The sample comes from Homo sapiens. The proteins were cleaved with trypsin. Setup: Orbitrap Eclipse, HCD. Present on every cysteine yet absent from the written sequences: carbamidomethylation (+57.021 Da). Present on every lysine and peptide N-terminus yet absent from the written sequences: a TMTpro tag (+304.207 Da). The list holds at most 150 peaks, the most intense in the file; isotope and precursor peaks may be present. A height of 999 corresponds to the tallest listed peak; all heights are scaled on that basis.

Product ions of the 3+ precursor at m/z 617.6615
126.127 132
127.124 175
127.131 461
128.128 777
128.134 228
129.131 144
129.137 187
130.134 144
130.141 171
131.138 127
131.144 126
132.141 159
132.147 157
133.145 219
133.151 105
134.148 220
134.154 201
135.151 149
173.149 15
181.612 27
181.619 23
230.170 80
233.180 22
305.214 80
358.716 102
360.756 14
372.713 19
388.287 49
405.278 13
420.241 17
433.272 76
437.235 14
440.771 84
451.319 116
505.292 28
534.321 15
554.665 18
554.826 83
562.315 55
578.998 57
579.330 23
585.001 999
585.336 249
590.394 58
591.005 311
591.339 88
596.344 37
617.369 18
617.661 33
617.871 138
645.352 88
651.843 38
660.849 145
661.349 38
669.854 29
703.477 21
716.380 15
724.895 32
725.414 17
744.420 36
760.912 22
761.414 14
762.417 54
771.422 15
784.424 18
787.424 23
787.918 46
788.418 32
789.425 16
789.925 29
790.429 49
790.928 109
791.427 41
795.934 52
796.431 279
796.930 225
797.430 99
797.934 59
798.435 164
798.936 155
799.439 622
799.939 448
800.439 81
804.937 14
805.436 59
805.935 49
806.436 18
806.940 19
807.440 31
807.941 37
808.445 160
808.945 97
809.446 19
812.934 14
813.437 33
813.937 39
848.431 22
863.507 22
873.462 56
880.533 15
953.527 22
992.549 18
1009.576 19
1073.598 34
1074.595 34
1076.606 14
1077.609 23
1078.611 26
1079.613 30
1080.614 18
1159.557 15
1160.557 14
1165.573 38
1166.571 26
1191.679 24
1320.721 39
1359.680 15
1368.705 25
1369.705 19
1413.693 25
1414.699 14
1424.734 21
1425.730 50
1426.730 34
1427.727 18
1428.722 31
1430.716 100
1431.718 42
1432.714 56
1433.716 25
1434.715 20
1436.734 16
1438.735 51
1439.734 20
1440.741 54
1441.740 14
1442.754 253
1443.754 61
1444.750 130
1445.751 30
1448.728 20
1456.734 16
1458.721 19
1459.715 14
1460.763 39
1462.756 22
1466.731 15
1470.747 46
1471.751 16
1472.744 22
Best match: QET(+79.97)VECLRK - secure
Modified residues: phosphorylation on T3
Formula: C63[13C]14H134N17[15N]4O26PS
Mass error: +0.5 ppm
Matched intensity: 50%
Cleavages seen: 7 of 8
Protein match: Calcium/calmodulin-dependent protein kinase type II subunit gamma (CAMK2G, Q13555)
Observed mass: 1849.963 Da
Residues the ladder does not order: L7-R8
Explained peaks: y1 451.319 | y3²⁺ 360.756 | y4 880.533 | y4²⁺ 440.771 | y5 1009.576 | y5²⁺ 505.292 | y6²⁺ 554.826 | b1 433.272 | b2 562.315 | y2-NH3 590.394 | y3-NH3 703.477 | y4-NH3 863.507 | y5-NH3 992.549 | y7-H3PO4 1191.679 | y7-H3PO4²⁺ 596.344 | y8-H3PO4 1320.721 | b3-H3PO4 645.352 | b4-H3PO4 744.420 | b5-H3PO4 873.462 | b8-H3PO4²⁺ 651.843 | a1 405.278 | a2 534.321 | parent-H3PO4³⁺ 585.001 | parent³⁺ 617.661 | tag ion 305.214 | reporter ion 126.127 | reporter ion 127.124 | reporter ion 127.131 | reporter ion 128.128 | reporter ion 128.134 | reporter ion 129.131 | reporter ion 129.137 | reporter ion 130.134 | reporter ion 130.141 | reporter ion 131.138 | reporter ion 131.144 | reporter ion 132.141 | reporter ion 132.147 | reporter ion 133.145 | reporter ion 133.151 | reporter ion 134.148 | reporter ion 134.154 | reporter ion 135.151 | parent-H3PO4³⁺ iso1 585.336